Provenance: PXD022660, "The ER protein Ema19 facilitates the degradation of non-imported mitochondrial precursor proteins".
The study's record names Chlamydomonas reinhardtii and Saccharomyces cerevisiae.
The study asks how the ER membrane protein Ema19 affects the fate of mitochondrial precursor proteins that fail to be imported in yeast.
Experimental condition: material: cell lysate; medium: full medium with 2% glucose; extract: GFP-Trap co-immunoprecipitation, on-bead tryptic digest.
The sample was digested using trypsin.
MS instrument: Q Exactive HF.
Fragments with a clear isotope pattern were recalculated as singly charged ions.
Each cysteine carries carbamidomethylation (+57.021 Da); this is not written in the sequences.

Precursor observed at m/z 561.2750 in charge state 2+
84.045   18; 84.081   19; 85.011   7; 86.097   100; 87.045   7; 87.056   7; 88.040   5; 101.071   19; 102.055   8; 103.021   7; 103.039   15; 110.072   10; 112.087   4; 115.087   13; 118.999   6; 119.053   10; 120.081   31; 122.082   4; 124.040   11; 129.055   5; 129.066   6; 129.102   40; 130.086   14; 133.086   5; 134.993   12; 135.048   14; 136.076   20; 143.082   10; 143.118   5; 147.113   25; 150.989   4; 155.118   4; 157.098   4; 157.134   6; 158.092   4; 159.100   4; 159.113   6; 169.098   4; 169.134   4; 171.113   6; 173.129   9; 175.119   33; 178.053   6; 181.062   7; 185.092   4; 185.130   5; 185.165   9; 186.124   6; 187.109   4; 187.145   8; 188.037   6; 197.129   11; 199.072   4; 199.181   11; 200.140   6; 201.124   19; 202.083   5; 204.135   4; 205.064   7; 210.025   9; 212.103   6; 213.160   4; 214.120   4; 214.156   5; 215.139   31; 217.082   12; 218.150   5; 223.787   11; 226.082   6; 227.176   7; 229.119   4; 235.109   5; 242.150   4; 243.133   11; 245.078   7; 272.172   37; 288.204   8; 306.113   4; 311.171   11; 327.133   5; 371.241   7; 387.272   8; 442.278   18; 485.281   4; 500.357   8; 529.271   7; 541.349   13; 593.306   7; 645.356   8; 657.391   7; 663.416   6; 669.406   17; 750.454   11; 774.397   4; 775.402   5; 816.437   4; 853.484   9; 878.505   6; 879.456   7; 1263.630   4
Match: GM(+15.99)TM(+15.99)QVAVPR
Confidence: fairly high
Other possibilities: none
Modifications: oxidation on M2 and oxidation on M4
Elemental formula: C45H80N14O15S2
Error: -1.3 ppm
Matched intensity: 18%
Bonds covered: 8 of 9
Taxon: Saccharomyces cerevisiae
Precursor neutral mass: 1120.535 Da
Matched peaks: immonium Q-NH3 (84.045), immonium Q (101.071), immonium R-NH3 (112.087), y1-NH3 (158.092), y1 (175.119), b2 (205.064), y2 (272.172), b3 (306.113), y3 (371.241), y4 (442.278), y5 (541.349), y6 (669.406), y7 (816.437)